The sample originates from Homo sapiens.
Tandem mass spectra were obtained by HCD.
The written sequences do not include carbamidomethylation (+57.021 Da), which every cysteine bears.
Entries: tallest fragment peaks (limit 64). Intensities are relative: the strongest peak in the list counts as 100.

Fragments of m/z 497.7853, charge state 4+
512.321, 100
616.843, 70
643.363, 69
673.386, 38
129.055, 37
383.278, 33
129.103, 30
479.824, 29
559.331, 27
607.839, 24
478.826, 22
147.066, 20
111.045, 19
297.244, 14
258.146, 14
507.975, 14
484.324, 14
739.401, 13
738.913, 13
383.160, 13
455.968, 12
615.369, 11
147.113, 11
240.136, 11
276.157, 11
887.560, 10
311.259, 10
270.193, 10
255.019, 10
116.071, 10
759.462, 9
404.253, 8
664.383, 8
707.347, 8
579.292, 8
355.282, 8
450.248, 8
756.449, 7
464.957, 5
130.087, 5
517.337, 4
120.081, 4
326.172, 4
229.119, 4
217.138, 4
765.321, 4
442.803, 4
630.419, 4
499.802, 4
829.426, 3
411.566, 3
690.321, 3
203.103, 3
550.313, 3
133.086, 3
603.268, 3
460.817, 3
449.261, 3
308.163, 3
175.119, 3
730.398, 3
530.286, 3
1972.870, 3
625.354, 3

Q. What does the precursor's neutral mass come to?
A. It is 1987.112 Da, since (m/z − 1.00728) × 4 gives that value.

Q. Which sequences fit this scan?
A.
1) RLLEMLDTEKELLKEK: secure, 99%

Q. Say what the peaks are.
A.
512.32 b4+
616.84 y10++
643.36 b5+
673.39 y11++
383.28 b3+
129.10 y1-H2O+
559.33 y9++
607.84 y10-H2O++
258.15 y2-H2O+
484.32 a4+
738.91 y12++
615.37 a5+
147.11 y1+
276.16 y2+
887.56 y7+
270.19 b2+
759.46 y6+
404.25 y3+
664.38 y11-H2O++
355.28 a3+
756.45 b6+
130.09 y1-NH3+
517.34 y4+
229.12 int. LD
630.42 y5+
499.80 y8-H2O++
411.57 y10+++
449.26 y11+++
730.40 y12-NH3++
625.35 b5-H2O+

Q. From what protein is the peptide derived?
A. Coiled-coil domain-containing protein 91 (CCDC91, Q7Z6B0), residues 257 to 272.

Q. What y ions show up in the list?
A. y1, y2, y3, y4, y5, y6, y7, y9, y10, y11 and y12.

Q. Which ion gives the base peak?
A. Ion b4+ is the peak at m/z 512.321: the first 4 residues (RLLE), charge 1+.